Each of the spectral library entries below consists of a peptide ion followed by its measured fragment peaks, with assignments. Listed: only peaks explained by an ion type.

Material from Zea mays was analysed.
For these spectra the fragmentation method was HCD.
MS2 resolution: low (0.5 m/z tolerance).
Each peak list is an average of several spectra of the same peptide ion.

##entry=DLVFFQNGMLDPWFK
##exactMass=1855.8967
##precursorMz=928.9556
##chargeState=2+
# mass | norm. int. | Annotation
159.07 | 4 | W immonium
229.16 | 50 | b2
294.24 | 21 | y2
577.40 | 100 | y4
578.38 | 25 | y4 13C
674.43 | 3 | y5-H2O
692.41 | 12 | y5
805.53 | 8 | y6
847.57 | 2 | b7-NH3
936.56 | 4 | y7
993.55 | 15 | y8
994.58 | 7 | y8 13C
1089.61 | 3 | y9-H2O
1107.60 | 18 | y9
1108.58 | 8 | y9 13C
1218.64 | 12 | y10-NH3
1235.64 | 8 | y10
1236.64 | 5 | y10 13C
1382.71 | 12 | y11
1383.69 | 9 | y11 13C
ID confidence: 99%